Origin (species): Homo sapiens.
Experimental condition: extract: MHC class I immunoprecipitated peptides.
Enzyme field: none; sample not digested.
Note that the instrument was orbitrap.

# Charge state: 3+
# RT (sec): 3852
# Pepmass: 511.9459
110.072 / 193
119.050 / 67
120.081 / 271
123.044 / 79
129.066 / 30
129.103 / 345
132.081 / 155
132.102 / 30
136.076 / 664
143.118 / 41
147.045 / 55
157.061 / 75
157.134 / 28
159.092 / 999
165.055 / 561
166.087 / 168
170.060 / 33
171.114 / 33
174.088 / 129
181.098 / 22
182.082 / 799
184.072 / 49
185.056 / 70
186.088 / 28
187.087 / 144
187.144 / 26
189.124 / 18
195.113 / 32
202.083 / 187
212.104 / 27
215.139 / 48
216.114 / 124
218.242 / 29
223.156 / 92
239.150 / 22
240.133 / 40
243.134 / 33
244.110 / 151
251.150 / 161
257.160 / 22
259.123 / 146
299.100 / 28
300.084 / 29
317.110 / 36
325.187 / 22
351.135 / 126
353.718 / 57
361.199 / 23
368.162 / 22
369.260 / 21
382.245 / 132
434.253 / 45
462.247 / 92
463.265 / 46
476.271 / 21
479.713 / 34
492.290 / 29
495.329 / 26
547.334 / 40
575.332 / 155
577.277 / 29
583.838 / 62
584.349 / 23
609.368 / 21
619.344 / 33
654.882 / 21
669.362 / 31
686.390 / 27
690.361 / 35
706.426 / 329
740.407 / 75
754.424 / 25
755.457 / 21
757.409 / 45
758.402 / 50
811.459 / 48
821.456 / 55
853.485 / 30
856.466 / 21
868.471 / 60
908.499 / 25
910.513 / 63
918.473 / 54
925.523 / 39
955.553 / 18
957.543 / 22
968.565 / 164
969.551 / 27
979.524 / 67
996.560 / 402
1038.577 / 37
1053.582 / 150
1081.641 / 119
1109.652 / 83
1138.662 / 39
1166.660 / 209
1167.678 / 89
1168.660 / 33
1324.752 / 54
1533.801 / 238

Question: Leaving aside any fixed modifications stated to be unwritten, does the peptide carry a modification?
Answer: No, nothing to report.

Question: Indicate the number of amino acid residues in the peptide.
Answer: Residues: 13.

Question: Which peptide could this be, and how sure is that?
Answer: {"KQVGRLENAIGWY": 0.99}

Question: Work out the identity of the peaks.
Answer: [(120.081, "b2-H2O(2+)"), (136.076, "imm. Y"), (159.092, "imm. W"), (182.082, "y1"), (239.150, "b2-H2O"), (240.133, "b2-NH3"), (257.160, "b2"), (368.162, "y2"), (463.265, "b8(2+)"), (583.838, "b11(2+)"), (908.499, "b8-NH3"), (925.523, "b8"), (968.565, "a9"), (979.524, "b9-NH3"), (996.560, "b9"), (1109.652, "b10"), (1166.660, "b11")]
Probable second peptide in the scan: NSDPNLHLL (2+, m/z 511.77): y1 132.102, b2 202.083, b3 317.110, y3 382.245, y4 495.329, y6 706.426, y7 821.456